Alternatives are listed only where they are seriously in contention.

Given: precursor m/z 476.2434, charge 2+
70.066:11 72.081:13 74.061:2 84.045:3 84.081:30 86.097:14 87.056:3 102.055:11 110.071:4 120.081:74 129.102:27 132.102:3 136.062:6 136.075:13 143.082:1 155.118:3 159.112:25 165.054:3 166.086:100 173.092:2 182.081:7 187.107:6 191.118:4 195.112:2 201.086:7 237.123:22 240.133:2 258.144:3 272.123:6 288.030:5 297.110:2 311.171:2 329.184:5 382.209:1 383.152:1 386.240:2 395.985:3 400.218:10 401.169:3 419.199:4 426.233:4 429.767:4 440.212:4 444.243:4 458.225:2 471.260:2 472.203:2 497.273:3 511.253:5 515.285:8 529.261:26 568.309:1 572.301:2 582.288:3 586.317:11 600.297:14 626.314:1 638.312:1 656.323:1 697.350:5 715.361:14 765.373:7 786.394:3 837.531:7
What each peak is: y1 +F 166.086, y2 +A 237.123, y7 765.373, b2 +SV 187.107, b4 +KE 444.243, b5 +A 515.285, b5(2+) 258.144, b6 +A 586.317, b7 +E 715.361, b8 +A 786.394, b4-H2O 426.233, b5-H2O 497.273, b6-H2O 568.309, b7-H2O 697.350, a2 159.112, internal-AA 143.082, internal-EA-CO 173.092, internal-EA 201.086, internal-EAA 272.123, internal-KEA-H2O 311.171, internal-KEA 329.184, internal-KEAA 400.218, internal-EAAE 401.169, imm. V 72.081, imm. E-H2O 84.045, imm. K-NH3 84.081, imm. E 102.055, imm. F 120.081
Proposed sequence: SVKEAAEAF
Assignment confidence: 99%
Close rivals: n/a
Molecular formula: C42H66N10O15
Monoisotopic mass: 950.4709 Da
Error: +1.4 ppm
Matched intensity: 66%
Protein match: Serine/threonine-protein kinase Sgk1 (SGK1, O00141)
Species: Homo sapiens
Residues the ladder does not order: S1-V2, K3-E4

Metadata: Sample origin: Homo sapiens. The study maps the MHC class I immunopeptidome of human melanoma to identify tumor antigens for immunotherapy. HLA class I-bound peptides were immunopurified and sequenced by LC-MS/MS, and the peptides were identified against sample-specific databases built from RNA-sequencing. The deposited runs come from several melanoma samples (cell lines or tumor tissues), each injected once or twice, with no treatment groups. Recorded for this sample: extract: MHC class I immunoprecipitated peptides. Protease digestion: not performed. The instrument in this experiment was orbitrap.